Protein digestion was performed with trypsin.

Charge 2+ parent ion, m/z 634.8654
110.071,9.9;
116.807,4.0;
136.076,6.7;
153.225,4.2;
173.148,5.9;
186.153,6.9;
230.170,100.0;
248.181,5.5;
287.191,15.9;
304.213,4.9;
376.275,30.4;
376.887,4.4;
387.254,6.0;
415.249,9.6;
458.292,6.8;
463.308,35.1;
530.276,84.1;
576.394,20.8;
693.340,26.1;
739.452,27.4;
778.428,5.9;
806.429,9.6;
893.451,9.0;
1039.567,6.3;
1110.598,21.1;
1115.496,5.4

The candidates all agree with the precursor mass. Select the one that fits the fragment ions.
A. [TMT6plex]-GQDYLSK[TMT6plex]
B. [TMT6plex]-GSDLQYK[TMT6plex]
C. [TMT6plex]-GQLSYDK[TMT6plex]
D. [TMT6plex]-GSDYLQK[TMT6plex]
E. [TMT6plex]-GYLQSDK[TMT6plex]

A - [TMT6plex]-GQDYLSK[TMT6plex]. Matched b and y ions per candidate: 10 for A, 3 for B, 5 for C, 3 for D and 4 for E.

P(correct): 99%
Marked peaks:
136.076: imm(Y)
230.170: intact tag
287.191: b1
376.275: y1
387.254: a2
415.249: b2
463.308: y2
530.276: b3
576.394: y3
693.340: b4
739.452: y4
778.428: a5
806.429: b5
893.451: b6